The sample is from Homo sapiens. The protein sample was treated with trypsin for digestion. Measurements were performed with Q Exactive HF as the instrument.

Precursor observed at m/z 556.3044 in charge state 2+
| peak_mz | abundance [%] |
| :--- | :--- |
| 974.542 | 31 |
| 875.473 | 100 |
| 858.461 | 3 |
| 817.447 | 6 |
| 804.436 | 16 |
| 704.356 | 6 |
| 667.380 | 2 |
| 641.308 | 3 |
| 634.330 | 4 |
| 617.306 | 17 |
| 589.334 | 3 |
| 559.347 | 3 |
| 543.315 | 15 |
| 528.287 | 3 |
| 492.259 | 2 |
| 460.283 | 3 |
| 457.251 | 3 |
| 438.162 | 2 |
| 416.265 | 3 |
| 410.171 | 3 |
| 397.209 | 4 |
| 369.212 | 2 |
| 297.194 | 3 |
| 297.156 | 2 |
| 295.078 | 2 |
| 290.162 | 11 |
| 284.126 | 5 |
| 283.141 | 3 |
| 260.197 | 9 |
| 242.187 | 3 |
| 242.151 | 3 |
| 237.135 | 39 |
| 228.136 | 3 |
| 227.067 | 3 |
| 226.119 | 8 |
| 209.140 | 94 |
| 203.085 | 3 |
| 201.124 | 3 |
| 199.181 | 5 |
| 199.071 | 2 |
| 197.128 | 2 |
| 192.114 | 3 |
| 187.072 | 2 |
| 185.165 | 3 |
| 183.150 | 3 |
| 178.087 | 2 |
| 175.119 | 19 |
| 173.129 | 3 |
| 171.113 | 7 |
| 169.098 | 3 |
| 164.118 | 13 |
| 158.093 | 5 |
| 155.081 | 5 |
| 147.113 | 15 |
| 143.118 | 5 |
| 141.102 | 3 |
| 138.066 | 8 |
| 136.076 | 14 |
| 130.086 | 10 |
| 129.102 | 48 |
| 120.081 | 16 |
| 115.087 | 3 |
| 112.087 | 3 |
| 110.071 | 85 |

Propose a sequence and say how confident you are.
HVAGLW(+31.99)AGLR
Probability: 90%

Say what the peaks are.
110.071: Imm-H
112.087: Imm-R-NH3
143.118: internal VA-CO
158.093: y1-NH3
171.113: internal VA
175.119: y1
209.140: a2
228.136: internal VAG
237.135: b2
242.151: internal AGL
290.162: b3-H2O
416.265: y4
617.306: y5-NH3
634.330: y5
804.436: y7
875.473: y8
974.542: y9

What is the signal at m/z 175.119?
The signal at m/z 175.119 corresponds to y1, namely the last residue (R), charge 1+.

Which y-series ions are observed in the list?
y1, y4, y5, y7, y8 and y9.

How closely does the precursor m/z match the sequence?
Taking 556.3040 as the calculated m/z, the error equals +0.7 ppm.